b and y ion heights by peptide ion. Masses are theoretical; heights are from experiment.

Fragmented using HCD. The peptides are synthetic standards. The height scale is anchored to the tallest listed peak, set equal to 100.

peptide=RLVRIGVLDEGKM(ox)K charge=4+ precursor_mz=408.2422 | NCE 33
147.1128 5 <y1>; 240.1360 13 <y4(2+)>; 263.1846 6 <b4(2+)>
270.1924 2 <b2>; 294.1482 11 <y2>; 304.6573 3 <y5(2+)>
348.2374 24 <b6(2+)>; 362.1707 2 <y6(2+)>; 369.2609 2 <b3>
397.7716 69 <b7(2+)>; 422.2432 2 <y3>; 454.3136 25 <b8(2+)>
479.2646 9 <y4>; 511.8271 100 <b9(2+)>; 576.3484 8 <b10(2+)>
604.8591 4 <b11(2+)>; 608.3073 2 <y5>; 668.9066 3 <b12(2+)>
723.3342 2 <y6>

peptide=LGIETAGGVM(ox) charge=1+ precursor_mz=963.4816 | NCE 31
166.0532 100 <y1>; 171.1128 15 <b2>; 265.1216 38 <y2>
284.1969 15 <b3>; 322.1431 22 <y3>; 379.1646 77 <y4>
413.2395 22 <b4>; 450.2017 46 <y5>; 514.2871 9 <b5>
551.2494 34 <y6>; 585.3243 22 <b6>; 642.3457 7 <b7>
699.3672 18 <b8>; 798.4356 22 <b9>

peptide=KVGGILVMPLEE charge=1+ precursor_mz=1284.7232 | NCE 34
228.1707 2 <b2>; 277.1030 3 <y2>; 285.1921 1 <b3>
390.1871 2 <y3>; 455.2976 25 <b5>; 487.2399 34 <y4>
568.3817 39 <b6>; 618.2803 18 <y5>; 667.4501 75 <b7>
798.4906 100 <b8>; 830.4328 2 <y7>; 895.5434 5 <b9>
1008.6274 6 <b10>; 1137.6700 9 <b11>

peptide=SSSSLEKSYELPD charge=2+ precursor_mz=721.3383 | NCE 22
231.0975 100 <y2>; 344.1816 7 <y3>; 549.7511 3 <b10(2+)>
591.2620 1 <b6>; 606.2932 4 <b11(2+)>; 654.8195 3 <b12(2+)>
851.4146 1 <y7>; 969.4524 1 <b9>; 980.4571 2 <y8>
1098.4950 8 <b10>; 1211.5790 47 <b11>

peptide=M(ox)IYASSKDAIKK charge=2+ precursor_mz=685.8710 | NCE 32
147.1128 22 <y1>; 261.1267 64 <b2>; 275.2078 32 <y2>
388.2918 6 <y3>; 424.1901 53 <b3>; 438.7611 4 <y8(2+)>
459.3289 20 <y4>; 474.2797 7 <y9(2+)>; 495.2272 6 <b4>
555.8113 27 <y10(2+)>; 574.3559 14 <y5>; 612.3533 6 <y11(2+)>
702.4509 9 <y6>; 789.4828 19 <y7>; 876.5149 53 <y8>
912.4131 7 <b8>; 947.5520 69 <y9>; 983.4503 10 <b9>
1096.5343 10 <b10>; 1110.6154 100 <y10>; 1223.6995 7 <y11>

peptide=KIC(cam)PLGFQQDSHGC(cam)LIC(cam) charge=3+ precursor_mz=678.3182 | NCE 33
179.0485 100 <y1>; 242.1863 2 <b2>; 292.1326 11 <y2>
402.2169 9 <b3>; 612.3538 3 <b5>; 669.3752 5 <b6>
706.3430 3 <b12(2+)>; 734.8537 5 <b13(2+)>; 814.8690 22 <b14(2+)>
816.4437 3 <b7>; 871.4111 10 <b15(2+)>; 927.9531 2 <b16(2+)>
1187.5878 1 <b10>

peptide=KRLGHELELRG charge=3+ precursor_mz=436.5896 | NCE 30
232.1404 7 <y2>; 237.6372 1 <y4(2+)>; 285.2033 3 <b2>
294.1792 3 <y5(2+)>; 296.6875 99 <b5(2+)>; 345.2245 43 <y3>
358.7005 1 <y6(2+)>; 361.2088 96 <b6(2+)>; 417.7509 38 <b7(2+)>
427.2299 12 <y7(2+)>; 455.3089 6 <b4>; 455.7407 2 <y8(2+)>
474.2671 75 <y4>; 482.2722 19 <b8(2+)>; 512.2827 5 <y9(2+)>
538.8142 3 <b9(2+)>; 587.3511 100 <y5>; 590.3333 9 <y10(2+)>
592.3678 24 <b5>; 716.3937 56 <y6>; 721.4104 5 <b6>

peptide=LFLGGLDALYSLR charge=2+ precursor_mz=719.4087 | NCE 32
175.1190 8 <y1>; 261.1598 100 <b2>; 288.2030 3 <y2>
374.2438 4 <b3>; 375.2350 11 <y3>; 431.2653 2 <b4>
488.2867 4 <b5>; 538.2984 19 <y4>; 589.3324 2 <y11(2+)>
651.3824 12 <y5>; 722.4196 26 <y6>; 837.4465 30 <y7>
950.5306 7 <y8>; 1007.5520 18 <y9>; 1064.5735 68 <y10>
1177.6576 40 <y11>; 1324.7260 3 <y12>

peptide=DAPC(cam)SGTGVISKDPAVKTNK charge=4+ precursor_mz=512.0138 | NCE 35
147.1128 37 <y1>; 187.0713 35 <b2>; 197.1271 2 <y5(3+)>
261.1557 8 <y2>; 284.1241 4 <b3>; 295.1870 4 <y5(2+)>
330.7056 1 <y6(2+)>; 362.2034 18 <y3>; 363.2084 6 <y10(3+)>
379.2320 100 <y7(2+)>; 400.9031 11 <y11(3+)>; 436.7455 6 <y8(2+)>
490.2984 19 <y4>; 500.7929 12 <y9(2+)>; 505.6227 5 <y15(3+)>
534.6334 4 <y16(3+)>; 544.3090 37 <y10(2+)>; 587.2820 2 <b12(2+)>
587.9770 8 <y17(3+)>; 600.8510 28 <y11(2+)>; 620.3279 36 <y18(3+)>
650.3852 4 <y12(2+)>; 660.4039 8 <y6>; 678.8959 6 <y13(2+)>
729.4197 4 <y14(2+)>; 757.4567 35 <y7>; 757.9305 5 <y15(2+)>
801.4465 10 <y16(2+)>; 872.4836 12 <y8>; 881.4618 7 <y17(2+)>
1087.6106 5 <y10>

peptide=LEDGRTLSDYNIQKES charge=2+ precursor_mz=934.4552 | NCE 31
106.0499 4 <y1>; 235.0925 5 <y2>; 243.1339 21 <b2>
358.1609 55 <b3>; 363.1874 100 <y3>; 415.1823 4 <b4>
491.2460 30 <y4>; 494.2407 5 <b9(2+)>; 571.2834 12 <b5>
575.7724 12 <b10(2+)>; 604.3301 9 <y5>; 632.7938 46 <b11(2+)>
672.3311 5 <b6>; 689.3359 16 <b12(2+)>; 718.3730 5 <y6>
753.3652 9 <b13(2+)>; 755.8784 18 <y13(2+)>; 785.4152 18 <b7>
813.3919 9 <y14(2+)>; 817.4127 5 <b14(2+)>; 872.4472 11 <b8>
881.4363 14 <y7>; 881.9340 84 <b15(2+)>; 987.4742 86 <b9>
1150.5375 27 <b10>; 1264.5804 82 <b11>; 1377.6644 59 <b12>
1505.7230 57 <b13>

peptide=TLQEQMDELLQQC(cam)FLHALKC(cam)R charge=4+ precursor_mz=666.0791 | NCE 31
175.1190 8 <y1>; 215.1390 27 <b2>; 335.1496 10 <y2>
343.1976 10 <b3>; 392.7160 9 <y6(2+)>; 449.2580 5 <y7(2+)>
463.2446 10 <y3>; 472.2402 8 <b4>; 487.5798 3 <y11(3+)>
522.7922 9 <y8(2+)>; 525.2745 9 <y12(3+)>; 562.9692 2 <y13(3+)>
576.3286 14 <y4>; 600.2988 14 <b5>; 602.8076 41 <y9(2+)>
644.3257 2 <y15(3+)>; 647.3657 24 <y5>; 666.8368 62 <y10(2+)>
730.8661 98 <y11(2+)>; 784.4247 25 <y6>; 787.4081 100 <y12(2+)>
816.3925 1 <y19(3+)>; 843.9502 28 <y13(2+)>; 846.3662 10 <b7>
897.5087 10 <y7>; 908.4715 15 <y14(2+)>; 965.9849 19 <y15(2+)>
975.4088 25 <b8>; 1031.5051 11 <y16(2+)>; 1044.5771 7 <y8>
1088.4928 10 <b9>; 1095.5344 5 <y17(2+)>; 1204.6078 8 <y9>
1332.6664 3 <y10>

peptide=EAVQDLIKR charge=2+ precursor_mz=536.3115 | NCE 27
175.1190 28 <y1>; 201.0870 56 <b2>; 300.1554 17 <b3>
303.2139 26 <y2>; 322.7081 1 <y5(2+)>; 386.7374 28 <y6(2+)>
416.2980 23 <y3>; 428.2140 4 <b4>; 436.2716 94 <y7(2+)>
471.7902 42 <y8(2+)>; 529.3820 40 <y4>; 543.2409 6 <b5>
644.4090 81 <y5>; 656.3250 7 <b6>; 769.4091 3 <b7>
772.4676 100 <y6>; 871.5359 34 <y7>; 897.5040 2 <b8>
942.5731 4 <y8>

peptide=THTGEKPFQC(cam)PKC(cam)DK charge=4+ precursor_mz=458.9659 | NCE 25
147.1128 6 <y1>; 239.1139 40 <b2>; 340.1616 6 <b3>
393.8477 51 <y9(3+)>; 436.5460 3 <y10(3+)>; 468.2073 3 <y7(2+)>
498.5674 11 <y12(3+)>; 526.2256 17 <b5>; 532.2499 100 <y13(3+)>
541.7415 14 <y8(2+)>; 562.9169 14 <b14(3+)>; 577.9362 11 <y14(3+)>
590.2679 91 <y9(2+)>; 647.3181 6 <y5>; 654.3206 9 <b6>

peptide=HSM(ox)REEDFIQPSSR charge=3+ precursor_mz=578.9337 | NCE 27
223.6215 8 <y4(2+)>; 225.0982 8 <b2>; 446.2358 100 <y4>
451.1771 46 <b7(2+)>; 524.7113 38 <b8(2+)>; 574.2944 54 <y5>
581.2533 31 <b9(2+)>; 645.2826 54 <b10(2+)>; 687.3784 15 <y6>
755.8514 8 <y12(2+)>; 799.3674 38 <y13(2+)>; 834.4468 23 <y7>
1048.4153 15 <b8>